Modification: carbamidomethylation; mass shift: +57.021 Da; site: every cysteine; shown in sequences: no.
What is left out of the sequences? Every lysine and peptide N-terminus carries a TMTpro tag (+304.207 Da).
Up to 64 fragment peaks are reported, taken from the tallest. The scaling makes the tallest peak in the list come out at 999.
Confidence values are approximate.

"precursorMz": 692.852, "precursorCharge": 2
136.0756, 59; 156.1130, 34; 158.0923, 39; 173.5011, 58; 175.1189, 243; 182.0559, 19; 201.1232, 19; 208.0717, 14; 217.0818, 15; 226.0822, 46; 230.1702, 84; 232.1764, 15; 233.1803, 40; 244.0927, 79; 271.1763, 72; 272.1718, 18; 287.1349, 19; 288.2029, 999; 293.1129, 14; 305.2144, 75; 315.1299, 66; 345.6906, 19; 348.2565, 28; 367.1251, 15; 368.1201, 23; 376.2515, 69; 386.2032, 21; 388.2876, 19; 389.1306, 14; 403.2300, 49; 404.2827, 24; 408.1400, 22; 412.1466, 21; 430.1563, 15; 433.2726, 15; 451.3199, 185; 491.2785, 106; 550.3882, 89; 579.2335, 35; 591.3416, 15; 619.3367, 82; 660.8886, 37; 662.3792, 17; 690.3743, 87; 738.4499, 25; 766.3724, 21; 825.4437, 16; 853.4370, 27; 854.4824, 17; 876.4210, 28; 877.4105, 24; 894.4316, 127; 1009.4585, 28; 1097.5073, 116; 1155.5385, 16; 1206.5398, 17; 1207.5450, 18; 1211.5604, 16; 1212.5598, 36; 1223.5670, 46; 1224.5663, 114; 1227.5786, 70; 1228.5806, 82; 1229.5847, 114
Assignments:
y1 175.1189
y2 288.2029
y3 403.2300
y6 766.3724
y7 894.4316
y8 1009.4585
b1 376.2515
b2 491.2785
b3 619.3367
b4 690.3743
b5 853.4370
b7 1097.5073
y1-NH3 158.0923
y2-NH3 271.1763
y3-NH3 386.2032
y7-H2O 876.4210
y7-NH3 877.4105
a1 348.2565
a3 591.3416
a4 662.3792
a5 825.4437
int DQ 244.0927
int YE 293.1129
int DQA 315.1299
int YED 408.1400
imm(Y) 136.0756
intact tag 305.2144
What it could be:
1. ADQAYEDIR, probability 0.99
Chemical formula: C53[13C]7H94N14[15N]2O21
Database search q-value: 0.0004
Neutral mass: 1383.689 Da
Residues whose order the peaks leave open: none

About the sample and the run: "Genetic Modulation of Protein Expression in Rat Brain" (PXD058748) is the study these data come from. Taxonomy: Rattus norvegicus. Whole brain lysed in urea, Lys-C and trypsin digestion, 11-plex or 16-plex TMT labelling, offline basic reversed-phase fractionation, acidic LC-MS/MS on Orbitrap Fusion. Conditions of this sample: material: whole brain. Cleavage enzyme: trypsin. Instrument: Orbitrap Fusion (fragmentation by HCD).